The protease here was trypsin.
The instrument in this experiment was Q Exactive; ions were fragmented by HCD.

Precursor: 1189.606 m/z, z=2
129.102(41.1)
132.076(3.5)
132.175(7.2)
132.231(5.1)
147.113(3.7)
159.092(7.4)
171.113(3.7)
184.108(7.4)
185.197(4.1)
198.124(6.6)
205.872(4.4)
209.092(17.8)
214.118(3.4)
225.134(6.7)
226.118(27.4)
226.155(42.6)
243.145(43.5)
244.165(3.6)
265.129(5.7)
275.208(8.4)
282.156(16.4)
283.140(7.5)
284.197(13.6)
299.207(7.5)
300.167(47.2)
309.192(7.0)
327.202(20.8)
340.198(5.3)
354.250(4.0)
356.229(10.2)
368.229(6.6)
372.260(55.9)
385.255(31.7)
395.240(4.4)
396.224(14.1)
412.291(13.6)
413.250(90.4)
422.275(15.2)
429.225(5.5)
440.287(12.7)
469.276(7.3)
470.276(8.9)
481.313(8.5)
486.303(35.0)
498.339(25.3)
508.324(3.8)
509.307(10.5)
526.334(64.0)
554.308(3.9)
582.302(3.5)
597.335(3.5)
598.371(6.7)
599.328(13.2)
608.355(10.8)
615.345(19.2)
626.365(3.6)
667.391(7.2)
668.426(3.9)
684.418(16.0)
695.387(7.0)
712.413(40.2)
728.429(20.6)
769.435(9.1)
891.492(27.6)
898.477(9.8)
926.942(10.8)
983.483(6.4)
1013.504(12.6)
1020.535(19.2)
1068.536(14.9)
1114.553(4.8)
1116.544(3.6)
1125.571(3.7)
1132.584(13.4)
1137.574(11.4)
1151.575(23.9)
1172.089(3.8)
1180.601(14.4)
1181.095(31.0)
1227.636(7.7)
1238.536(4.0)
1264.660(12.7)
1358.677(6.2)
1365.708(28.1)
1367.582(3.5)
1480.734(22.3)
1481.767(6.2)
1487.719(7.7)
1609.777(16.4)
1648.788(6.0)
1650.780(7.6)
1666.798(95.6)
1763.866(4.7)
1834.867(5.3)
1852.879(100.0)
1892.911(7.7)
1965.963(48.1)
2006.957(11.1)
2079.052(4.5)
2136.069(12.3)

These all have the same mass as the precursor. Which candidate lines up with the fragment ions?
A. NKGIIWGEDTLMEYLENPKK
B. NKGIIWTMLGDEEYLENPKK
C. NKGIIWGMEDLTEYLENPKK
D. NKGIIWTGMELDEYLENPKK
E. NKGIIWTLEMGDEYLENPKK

Best fit: A

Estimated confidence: 99%
Fragment assignments: 147.113 [y1+ +K]; 275.208 [y2+ +K]; 372.260 [y3+ +P]; 486.303 [y4+ +N]; 615.345 [y5+ +E]; 728.429 [y6+ +L]; 891.492 [y7+ +Y]; 1020.535 [y8+ +E]; 1151.575 [y9+ +M]; 1264.660 [y10+ +L]; 1365.708 [y11+ +T]; 1480.734 [y12+ +D]; 1609.777 [y13+ +E]; 1666.798 [y14+ +G]; 1852.879 [y15+ +W]; 926.942 [y15++]; 1965.963 [y16+ +I]; 983.483 [y16++]; 2079.052 [y17+ +I]; 2136.069 [y18+ +G]; 1068.536 [y18++]; 1132.584 [y19++ +K]; 243.145 [b2+ +NK]; 300.167 [b3+ +G]; 413.250 [b4+ +I]; 526.334 [b5+ +I]; 712.413 [b6+ +W]; 769.435 [b7+ +G]; 898.477 [b8+ +E]; 1013.504 [b9+ +D]; 1114.553 [b10+ +T]; 1227.636 [b11+ +L]; 1358.677 [b12+ +M]; 1487.719 [b13+ +E]; 1650.780 [b14+ +Y]; 1763.866 [b15+ +L]; 1892.911 [b16+ +E]; 2006.957 [b17+ +N]; 1116.544 [b19++ +PK]; 129.102 [y1-H2O+]; 354.250 [y3-H2O+]; 469.276 [y4-NH3+]; 597.335 [y5-H2O+]; 1648.788 [y14-H2O+]; 1834.867 [y15-H2O+]; 225.134 [b2-H2O+]; 226.118 [b2-NH3+]; 282.156 [b3-H2O+]; 283.140 [b3-NH3+]; 395.240 [b4-H2O+]; 396.224 [b4-NH3+]; 508.324 [b5-H2O+]; 509.307 [b5-NH3+]; 695.387 [b6-NH3+]; 385.255 [a4+]; 498.339 [a5+]; 684.418 [a6+]; 1180.601 [p-H2O++]; 1181.095 [p-NH3++]; 171.113 [int. GI]; 226.155 [int. PK]; 284.197 [int. GII]; 299.207 [int. KGI]; 340.198 [int. NPK]; 412.291 [int. KGII]; 470.276 [int. GIIW]; 159.092 [Imm-W]